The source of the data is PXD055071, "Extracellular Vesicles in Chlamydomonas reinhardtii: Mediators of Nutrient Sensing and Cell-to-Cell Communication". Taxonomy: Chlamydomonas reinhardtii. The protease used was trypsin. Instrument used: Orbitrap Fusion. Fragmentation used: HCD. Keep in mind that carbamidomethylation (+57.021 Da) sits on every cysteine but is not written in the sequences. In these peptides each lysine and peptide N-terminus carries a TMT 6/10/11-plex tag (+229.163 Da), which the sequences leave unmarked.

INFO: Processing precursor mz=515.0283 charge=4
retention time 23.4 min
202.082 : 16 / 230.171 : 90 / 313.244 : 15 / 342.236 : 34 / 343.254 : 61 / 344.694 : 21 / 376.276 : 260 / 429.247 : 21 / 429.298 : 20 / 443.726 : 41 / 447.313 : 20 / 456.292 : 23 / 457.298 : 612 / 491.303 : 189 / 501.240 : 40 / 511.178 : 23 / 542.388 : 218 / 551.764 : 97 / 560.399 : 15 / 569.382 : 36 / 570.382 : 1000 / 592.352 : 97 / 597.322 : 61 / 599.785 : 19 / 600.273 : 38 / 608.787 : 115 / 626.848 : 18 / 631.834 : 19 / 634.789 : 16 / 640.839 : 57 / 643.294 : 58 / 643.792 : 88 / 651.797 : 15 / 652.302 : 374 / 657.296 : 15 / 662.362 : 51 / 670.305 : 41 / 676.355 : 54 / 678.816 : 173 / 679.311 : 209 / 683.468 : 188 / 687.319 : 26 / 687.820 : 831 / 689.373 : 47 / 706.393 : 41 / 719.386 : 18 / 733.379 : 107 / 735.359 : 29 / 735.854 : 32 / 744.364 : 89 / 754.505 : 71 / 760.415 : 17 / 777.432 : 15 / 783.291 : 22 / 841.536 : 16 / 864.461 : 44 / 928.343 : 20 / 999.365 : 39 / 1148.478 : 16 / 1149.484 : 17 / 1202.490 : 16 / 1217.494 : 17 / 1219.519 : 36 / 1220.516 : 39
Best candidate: INILASNTDSANTDK with a sodium ion in place of a proton (+21.982 Da); the site is not settled
Estimated probability: 90%
Measured neutral mass: 2056.084 Da
Peak labels: 570.382 -> b3, 687.820 -> y11^2, 457.298 -> b2, 652.302 -> y10^2, 376.276 -> y1, 542.388 -> a3, 679.311 -> y11-17^2, 491.303 -> y2, 683.468 -> b4, 678.816 -> y11-18^2, 608.787 -> y9^2, 592.352 -> y3, 551.764 -> y8^2, 230.171 -> cleaved tag, 744.364 -> y12^2, 643.792 -> y10-17^2, 754.505 -> b5, 343.254 -> b1, 643.294 -> y10-18^2, 689.373 -> y4-17, 864.461 -> y6, 706.393 -> y4, 501.240 -> y7^2, 600.273 -> y9-17^2, 735.854 -> y12-17^2, 735.359 -> y12-18^2, 344.694 -> y4-18^2, 599.785 -> y9-18^2, 202.082 -> int SN, 841.536 -> b6, 777.432 -> y5